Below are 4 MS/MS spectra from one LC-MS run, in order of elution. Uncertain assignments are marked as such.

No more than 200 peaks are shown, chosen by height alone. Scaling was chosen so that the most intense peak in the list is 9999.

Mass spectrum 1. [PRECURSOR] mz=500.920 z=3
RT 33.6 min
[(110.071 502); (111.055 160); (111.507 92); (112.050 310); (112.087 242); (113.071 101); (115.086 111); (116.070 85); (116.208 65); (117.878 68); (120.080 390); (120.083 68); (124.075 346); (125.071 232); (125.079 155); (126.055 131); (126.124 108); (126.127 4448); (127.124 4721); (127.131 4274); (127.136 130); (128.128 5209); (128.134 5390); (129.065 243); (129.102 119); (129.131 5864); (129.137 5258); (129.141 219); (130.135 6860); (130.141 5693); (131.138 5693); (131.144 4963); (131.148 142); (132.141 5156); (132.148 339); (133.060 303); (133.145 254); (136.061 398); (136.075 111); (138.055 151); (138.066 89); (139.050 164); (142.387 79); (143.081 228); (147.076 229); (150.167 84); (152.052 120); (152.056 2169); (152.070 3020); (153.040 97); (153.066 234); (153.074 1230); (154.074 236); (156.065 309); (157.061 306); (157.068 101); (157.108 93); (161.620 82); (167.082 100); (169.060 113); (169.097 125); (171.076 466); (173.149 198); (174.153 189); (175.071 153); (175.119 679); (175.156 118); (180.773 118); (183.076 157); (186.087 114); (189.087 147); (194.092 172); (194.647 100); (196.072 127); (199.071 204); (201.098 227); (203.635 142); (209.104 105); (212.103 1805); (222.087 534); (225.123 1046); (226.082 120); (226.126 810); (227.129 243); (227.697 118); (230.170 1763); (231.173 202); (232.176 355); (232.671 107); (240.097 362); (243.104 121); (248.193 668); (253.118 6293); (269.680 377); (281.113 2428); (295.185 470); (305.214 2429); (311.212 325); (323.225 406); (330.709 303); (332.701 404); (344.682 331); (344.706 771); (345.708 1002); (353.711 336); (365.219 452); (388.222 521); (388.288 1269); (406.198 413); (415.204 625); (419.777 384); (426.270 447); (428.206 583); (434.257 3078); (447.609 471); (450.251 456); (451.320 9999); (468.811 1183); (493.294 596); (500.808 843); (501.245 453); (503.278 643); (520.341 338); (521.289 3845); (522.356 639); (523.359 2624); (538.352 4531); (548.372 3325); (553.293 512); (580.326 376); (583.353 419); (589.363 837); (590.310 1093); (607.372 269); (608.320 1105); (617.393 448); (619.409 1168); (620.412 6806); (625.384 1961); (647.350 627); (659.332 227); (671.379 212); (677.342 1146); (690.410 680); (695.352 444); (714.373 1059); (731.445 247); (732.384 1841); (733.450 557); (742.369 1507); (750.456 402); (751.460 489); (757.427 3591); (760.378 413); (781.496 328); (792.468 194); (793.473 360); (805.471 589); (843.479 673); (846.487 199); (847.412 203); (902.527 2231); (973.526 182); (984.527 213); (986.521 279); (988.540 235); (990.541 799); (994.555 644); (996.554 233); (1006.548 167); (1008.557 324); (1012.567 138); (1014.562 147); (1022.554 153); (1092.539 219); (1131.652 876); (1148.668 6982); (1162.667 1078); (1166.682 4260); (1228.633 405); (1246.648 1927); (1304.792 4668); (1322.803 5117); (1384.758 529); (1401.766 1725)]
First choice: [+304.2071]-ESSST[+79.9663]SSK[+304.2071] (confidence 80%); alternatively [+304.2071]-ESSS[+79.9663]TSSK[+304.2071] (confidence 15%)
Too few site-determining ions to place the modification firmly.
Peak assignments (best match): 126.12 [reporter] | 126.13 [reporter] | 127.12 [reporter] | 127.13 [reporter] | 127.14 [reporter] | 128.13 [reporter] | 128.13 [reporter] | 129.13 [reporter] | 129.14 [reporter] | 129.14 [reporter] | 130.14 [reporter] | 130.14 [reporter] | 131.14 [reporter] | 131.14 [reporter] | 131.15 [reporter] | 132.14 [reporter] | 132.15 [reporter] | 133.15 [reporter] | 269.68 [y2²⁺] | 305.21 [tag ion] | 434.26 [b1] | 451.32 [y1] | 493.29 [a2] | 503.28 [b2-H2O] | 520.34 [y2-H2O] | 521.29 [b2] | 538.35 [y2] | 580.33 [a3] | 590.31 [b3-H2O] | 607.37 [y3-H2O] | 608.32 [b3] | 625.38 [y3] | 677.34 [b4-H2O] | 695.35 [b4]

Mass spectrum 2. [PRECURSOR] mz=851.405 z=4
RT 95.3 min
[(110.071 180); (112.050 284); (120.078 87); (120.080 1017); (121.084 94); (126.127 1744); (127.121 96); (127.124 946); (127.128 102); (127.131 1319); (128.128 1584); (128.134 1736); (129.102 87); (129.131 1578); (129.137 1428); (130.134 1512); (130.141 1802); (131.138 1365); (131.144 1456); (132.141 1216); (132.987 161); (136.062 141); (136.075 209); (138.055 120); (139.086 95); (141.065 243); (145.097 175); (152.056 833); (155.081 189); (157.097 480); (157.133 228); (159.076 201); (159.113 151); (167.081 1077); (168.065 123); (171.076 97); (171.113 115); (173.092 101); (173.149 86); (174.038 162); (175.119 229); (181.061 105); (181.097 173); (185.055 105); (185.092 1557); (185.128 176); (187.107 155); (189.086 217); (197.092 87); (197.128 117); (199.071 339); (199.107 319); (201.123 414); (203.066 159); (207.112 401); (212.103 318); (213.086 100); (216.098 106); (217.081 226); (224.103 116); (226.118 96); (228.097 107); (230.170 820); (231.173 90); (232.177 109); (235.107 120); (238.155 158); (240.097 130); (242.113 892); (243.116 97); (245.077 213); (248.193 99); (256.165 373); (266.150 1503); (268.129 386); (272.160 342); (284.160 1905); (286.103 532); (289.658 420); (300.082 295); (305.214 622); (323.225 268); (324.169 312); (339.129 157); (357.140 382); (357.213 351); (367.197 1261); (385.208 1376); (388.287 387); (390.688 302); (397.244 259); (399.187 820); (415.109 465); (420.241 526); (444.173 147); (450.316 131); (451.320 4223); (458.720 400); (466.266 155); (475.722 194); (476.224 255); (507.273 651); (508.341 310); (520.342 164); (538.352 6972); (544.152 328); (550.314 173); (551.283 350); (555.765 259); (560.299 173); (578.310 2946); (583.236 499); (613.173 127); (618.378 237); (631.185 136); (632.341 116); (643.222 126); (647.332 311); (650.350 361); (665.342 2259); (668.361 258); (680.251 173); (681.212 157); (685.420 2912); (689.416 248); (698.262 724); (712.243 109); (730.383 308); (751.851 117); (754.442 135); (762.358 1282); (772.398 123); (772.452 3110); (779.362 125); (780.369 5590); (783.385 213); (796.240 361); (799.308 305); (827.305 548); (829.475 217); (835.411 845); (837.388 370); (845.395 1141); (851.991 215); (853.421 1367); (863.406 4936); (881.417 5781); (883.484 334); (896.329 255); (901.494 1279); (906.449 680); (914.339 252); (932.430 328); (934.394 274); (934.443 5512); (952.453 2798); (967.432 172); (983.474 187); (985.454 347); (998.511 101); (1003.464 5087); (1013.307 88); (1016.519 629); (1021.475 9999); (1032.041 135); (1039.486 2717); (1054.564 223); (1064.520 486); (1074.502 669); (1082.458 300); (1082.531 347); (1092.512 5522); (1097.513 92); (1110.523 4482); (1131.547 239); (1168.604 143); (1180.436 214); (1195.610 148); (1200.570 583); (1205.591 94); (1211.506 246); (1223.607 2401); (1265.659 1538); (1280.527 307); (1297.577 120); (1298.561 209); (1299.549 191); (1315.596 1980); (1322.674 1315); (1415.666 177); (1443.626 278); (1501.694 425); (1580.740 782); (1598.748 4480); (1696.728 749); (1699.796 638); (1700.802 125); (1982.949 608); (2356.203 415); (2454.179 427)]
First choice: [+304.2071]-DSASDTASAIVPSVTPSVDS[+79.9663]DDESFSK[+304.2071] (confidence 95%)
Peak assignments: 120.08 [imm F] | 121.08 [imm F+i] | 126.13 [reporter] | 127.12 [reporter] | 127.12 [reporter] | 127.13 [reporter] | 127.13 [reporter] | 128.13 [reporter] | 128.13 [reporter] | 129.13 [reporter] | 129.14 [reporter] | 130.13 [reporter] | 130.14 [reporter] | 131.14 [reporter] | 131.14 [reporter] | 132.14 [reporter] | 141.07 [int SA-H2O] | 145.10 [int TA-CO] | 155.08 [int TA-H2O] | 157.10 [int PS-CO] | 157.13 [int AI-CO] | 159.08 [int SA] | 159.11 [int SV-CO] | 167.08 [int PS-H2O] | 171.11 [int TP-CO] | 173.09 [int TA] | 181.10 [int TP-H2O] | 185.06 [int SD-H2O] | 185.09 [int PS] | 185.13 [int AI] | 187.11 [int SV] | 189.09 [int DT-CO] | 197.13 [int VP] | 199.07 [int DT-H2O] | 199.11 [int TP] | 201.12 [int VT] | 203.07 [int SD] | 207.11 [int SF-CO] | 217.08 [int DT] | 235.11 [int SF] | 245.08 [int DE] | 266.15 [int VPS-H2O] | 272.16 [int SAI] | 284.16 [int VPS] | 305.21 [tag ion] | 385.21 [int PSVT] | 397.24 [int IVPS] | 399.19 [int PSVD] | 420.24 [b1] | 451.32 [y1] | 507.27 [b2] | 520.34 [y2-H2O] | 538.35 [y2] | 550.31 [a3] | 560.30 [b3-H2O] | 578.31 [b3] | 647.33 [b4-H2O] | 665.34 [b4] | 681.21 [int PSVDS[+79.9663]D] | 685.42 [y3] | 754.44 [y4-H2O] | 762.36 [b5-H2O] | 772.45 [y4] | 780.37 [b5] | 853.42 [a6] | 863.41 [b6-H2O] | 881.42 [b6] | 883.48 [y5-H2O] | 901.49 [y5] | 934.44 [b7-H2O] | 952.45 [b7] | 998.51 [y6-H2O] | 1016.52 [y6] | 1021.48 [b8-H2O] | 1039.49 [b8] | 1082.53 [a9] | 1092.51 [b9-H2O] | 1110.52 [b9] | 1131.55 [y7] | 1195.61 [a10] | 1200.57 [y8-H3PO4] | 1205.59 [b10-H2O] | 1223.61 [b10] | 1280.53 [y8-H2O] | 1315.60 [y9-H3PO4] | 1322.67 [b11] | 1501.69 [y11-H3PO4] | 1598.75 [y12-H3PO4] | 1696.73 [y12] | 1699.80 [y13-H3PO4] | 1700.80 [y13-H3PO4+i] | 1982.95 [y16-H3PO4]

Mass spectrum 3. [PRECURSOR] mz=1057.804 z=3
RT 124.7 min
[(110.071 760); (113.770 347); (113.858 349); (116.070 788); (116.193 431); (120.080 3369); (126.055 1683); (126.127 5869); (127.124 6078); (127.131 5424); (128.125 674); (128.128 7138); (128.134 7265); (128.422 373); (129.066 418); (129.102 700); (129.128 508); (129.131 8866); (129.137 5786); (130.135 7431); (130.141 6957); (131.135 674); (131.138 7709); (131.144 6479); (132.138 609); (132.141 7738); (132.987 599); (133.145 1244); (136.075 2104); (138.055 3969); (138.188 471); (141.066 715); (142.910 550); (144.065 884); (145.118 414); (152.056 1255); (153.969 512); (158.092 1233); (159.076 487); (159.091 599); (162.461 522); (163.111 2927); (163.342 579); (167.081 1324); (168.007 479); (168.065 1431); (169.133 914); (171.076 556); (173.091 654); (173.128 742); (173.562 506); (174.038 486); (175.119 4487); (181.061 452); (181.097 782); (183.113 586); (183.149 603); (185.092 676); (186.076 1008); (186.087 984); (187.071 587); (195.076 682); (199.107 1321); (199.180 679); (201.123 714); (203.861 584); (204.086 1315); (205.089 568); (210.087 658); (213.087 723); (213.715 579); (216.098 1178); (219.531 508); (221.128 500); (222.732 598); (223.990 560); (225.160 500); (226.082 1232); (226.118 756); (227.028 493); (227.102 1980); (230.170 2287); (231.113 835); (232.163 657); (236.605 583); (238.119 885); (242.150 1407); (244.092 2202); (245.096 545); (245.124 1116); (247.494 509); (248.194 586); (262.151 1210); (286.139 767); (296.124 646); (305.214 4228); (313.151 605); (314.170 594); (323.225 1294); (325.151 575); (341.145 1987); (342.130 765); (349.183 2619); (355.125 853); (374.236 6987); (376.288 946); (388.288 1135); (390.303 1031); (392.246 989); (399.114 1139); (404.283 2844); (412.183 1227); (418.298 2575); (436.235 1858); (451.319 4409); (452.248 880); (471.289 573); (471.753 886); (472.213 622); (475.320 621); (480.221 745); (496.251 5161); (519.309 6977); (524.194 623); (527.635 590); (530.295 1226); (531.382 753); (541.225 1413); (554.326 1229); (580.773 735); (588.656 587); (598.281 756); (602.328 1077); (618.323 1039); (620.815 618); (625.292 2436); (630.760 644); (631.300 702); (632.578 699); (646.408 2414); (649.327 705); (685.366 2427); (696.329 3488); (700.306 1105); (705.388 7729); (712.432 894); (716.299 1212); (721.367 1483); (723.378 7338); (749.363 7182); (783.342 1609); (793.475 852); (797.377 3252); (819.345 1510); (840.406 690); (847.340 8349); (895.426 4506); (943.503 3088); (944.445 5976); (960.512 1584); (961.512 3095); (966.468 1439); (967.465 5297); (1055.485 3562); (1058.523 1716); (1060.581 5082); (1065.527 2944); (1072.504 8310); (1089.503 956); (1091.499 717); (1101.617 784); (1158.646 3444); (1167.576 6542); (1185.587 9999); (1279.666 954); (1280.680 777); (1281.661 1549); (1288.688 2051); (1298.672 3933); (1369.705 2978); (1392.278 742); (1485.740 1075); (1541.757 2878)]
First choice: [+304.2071]-S[+79.9663]PM[+15.9949]MPENAENEGDALLQFTAEFSSR (confidence 55%); alternatively [+304.2071]-S[+79.9663]PMM[+15.9949]PENAENEGDALLQFTAEFSSR (confidence 45%)
Too few site-determining ions to place the modification firmly.
Peak assignments (best match): 120.08 [imm F] | 126.13 [reporter] | 127.12 [reporter] | 127.13 [reporter] | 128.13 [reporter] | 128.13 [reporter] | 128.13 [reporter] | 129.13 [reporter] | 129.13 [reporter] | 129.14 [reporter] | 130.14 [reporter] | 130.14 [reporter] | 131.14 [reporter] | 131.14 [reporter] | 131.14 [reporter] | 132.14 [reporter] | 132.14 [reporter] | 133.15 [reporter] | 158.09 [y1-NH3] | 175.12 [y1] | 244.09 [int GDA] | 245.10 [int GDA+i] | 245.12 [y2-NH3] | 262.15 [y2] | 305.21 [tag ion] | 313.15 [y5²⁺] | 341.15 [int PEN] | 349.18 [y3] | 412.18 [int PENA] | 471.29 [b2-H3PO4] | 472.21 [b1] | 496.25 [y4] | 541.23 [int PENAE] | 618.32 [b3-H3PO4] | 625.29 [y5] | 696.33 [y6] | 716.30 [b3] | 749.36 [b4-H3PO4] | 783.34 [b4-CH4SO] | 797.38 [y7] | 819.35 [a4] | 847.34 [b4] | 944.45 [y8] | 1055.49 [y9-NH3] | 1072.50 [y9] | 1089.50 [b7-H3PO4] | 1167.58 [y10-H2O] | 1185.59 [y10] | 1298.67 [y11] | 1369.71 [y12] | 1541.76 [y14]

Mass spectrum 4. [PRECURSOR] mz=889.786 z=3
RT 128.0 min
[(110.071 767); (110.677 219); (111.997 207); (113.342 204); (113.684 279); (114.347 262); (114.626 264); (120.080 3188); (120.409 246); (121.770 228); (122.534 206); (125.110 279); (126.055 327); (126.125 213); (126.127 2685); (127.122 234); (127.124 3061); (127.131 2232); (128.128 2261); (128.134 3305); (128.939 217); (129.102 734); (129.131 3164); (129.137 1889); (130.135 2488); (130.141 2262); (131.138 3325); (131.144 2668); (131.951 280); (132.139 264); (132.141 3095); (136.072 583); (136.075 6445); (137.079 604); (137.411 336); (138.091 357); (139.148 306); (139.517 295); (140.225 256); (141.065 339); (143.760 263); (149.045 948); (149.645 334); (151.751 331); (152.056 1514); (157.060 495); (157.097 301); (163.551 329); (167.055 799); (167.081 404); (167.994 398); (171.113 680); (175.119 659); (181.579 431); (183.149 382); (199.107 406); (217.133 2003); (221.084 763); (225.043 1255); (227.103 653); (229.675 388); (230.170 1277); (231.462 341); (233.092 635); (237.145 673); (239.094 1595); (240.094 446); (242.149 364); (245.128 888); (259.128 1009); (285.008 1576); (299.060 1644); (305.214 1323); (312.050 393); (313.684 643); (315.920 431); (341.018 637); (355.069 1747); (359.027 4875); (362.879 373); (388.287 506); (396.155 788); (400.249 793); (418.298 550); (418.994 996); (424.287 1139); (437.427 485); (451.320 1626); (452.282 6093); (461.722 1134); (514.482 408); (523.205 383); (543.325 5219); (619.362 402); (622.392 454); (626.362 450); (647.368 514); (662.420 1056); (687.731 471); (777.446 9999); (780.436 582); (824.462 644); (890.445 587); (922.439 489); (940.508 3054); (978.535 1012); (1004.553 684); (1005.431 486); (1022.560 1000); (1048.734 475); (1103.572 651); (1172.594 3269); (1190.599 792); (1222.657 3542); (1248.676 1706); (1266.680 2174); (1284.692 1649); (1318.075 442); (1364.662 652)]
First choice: [+304.2071]-FPLDYYSIPFPTPTT[+79.9663]PLTGR (confidence 98%)
Peak assignments: 120.08 [imm F] | 126.13 [reporter] | 126.13 [reporter] | 127.12 [reporter] | 127.12 [reporter] | 127.13 [reporter] | 128.13 [reporter] | 128.13 [reporter] | 129.13 [reporter] | 129.14 [reporter] | 130.14 [reporter] | 130.14 [reporter] | 131.14 [reporter] | 131.14 [reporter] | 132.14 [reporter] | 132.14 [reporter] | 136.08 [imm Y] | 137.08 [imm Y+i] | 171.11 [int PT-CO] | 175.12 [y1] | 199.11 [int PT] | 217.13 [int PF-CO] | 245.13 [int PF] | 305.21 [tag ion] | 313.68 [y6-H3PO4²⁺] | 424.29 [a1] | 452.28 [b1] | 461.72 [y8²⁺] | 543.33 [y5] | 626.36 [y6-H3PO4] | 662.42 [b3] | 777.45 [b4] | 824.46 [y8-H3PO4] | 922.44 [y8] | 940.51 [b5] | 1022.56 [y10-H3PO4] | 1103.57 [b6] | 1172.59 [b7-H2O] | 1190.60 [b7] | 1266.68 [y12-H3PO4] | 1364.66 [y12]

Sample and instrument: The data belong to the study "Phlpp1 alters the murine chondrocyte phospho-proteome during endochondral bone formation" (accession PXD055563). The analysed material came from Mus musculus. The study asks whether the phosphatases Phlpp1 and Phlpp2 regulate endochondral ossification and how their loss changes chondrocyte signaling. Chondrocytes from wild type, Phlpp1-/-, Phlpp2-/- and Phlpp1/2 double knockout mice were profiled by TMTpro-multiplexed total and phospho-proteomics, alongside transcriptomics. Recorded for this sample: material: chondrocytes; extract: phosphopeptide enriched (Fe-NTA); fraction: 02. The proteins underwent trypsin digestion. The mass spectrometer was Orbitrap Fusion Lumos.